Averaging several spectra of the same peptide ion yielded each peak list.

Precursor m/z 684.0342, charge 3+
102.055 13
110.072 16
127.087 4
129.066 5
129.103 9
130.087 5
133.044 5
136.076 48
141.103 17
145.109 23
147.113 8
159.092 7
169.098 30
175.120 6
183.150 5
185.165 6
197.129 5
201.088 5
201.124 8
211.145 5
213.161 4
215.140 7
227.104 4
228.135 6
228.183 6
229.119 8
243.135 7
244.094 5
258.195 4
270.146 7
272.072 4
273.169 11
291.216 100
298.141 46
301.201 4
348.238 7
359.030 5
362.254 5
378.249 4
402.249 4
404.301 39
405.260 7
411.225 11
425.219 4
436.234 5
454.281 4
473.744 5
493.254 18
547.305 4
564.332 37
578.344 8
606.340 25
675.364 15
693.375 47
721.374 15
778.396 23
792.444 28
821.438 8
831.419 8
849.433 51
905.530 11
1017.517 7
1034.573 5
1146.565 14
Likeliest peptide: (itraq4)-QYGINGAPAELVEC(cam)LK(itraq4)
Reliability: 99%
Mods: an iTRAQ 4-plex tag on the N-terminus, carbamidomethylation on C14 and an iTRAQ 4-plex tag on K16
Intensity explained: 70%
Fragment annotation:
- 291.216: y1
- 404.301: y2
- 564.332: y3
- 693.375: y4
- 792.444: y5
- 905.530: y6
- 1034.573: y7
- 273.169: b1
- 436.234: b2
- 493.254: b3
- 606.340: b4
- 547.305: y3-NH3
- 675.364: y4-H2O
- 831.419: b7-NH3
- 578.344: a4
- 129.066: internal GA
- 141.103: internal AP-CO
- 169.098: internal AP
- 185.165: internal LV-CO
- 201.088: internal AE
- 201.124: internal VE-CO
- 213.161: internal LV
- 215.140: internal EL-CO
- 228.135: internal IN
- 229.119: internal VE
- 243.135: internal EL
- 298.141: internal PAE
- 411.225: internal PAEL
- 102.055: imm. E
- 133.044: imm. C(cam)
- 136.076: imm. Y
- 145.109: cleaved tag

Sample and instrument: The material is from Plasmodium falciparum. How were the ions fragmented? By HCD.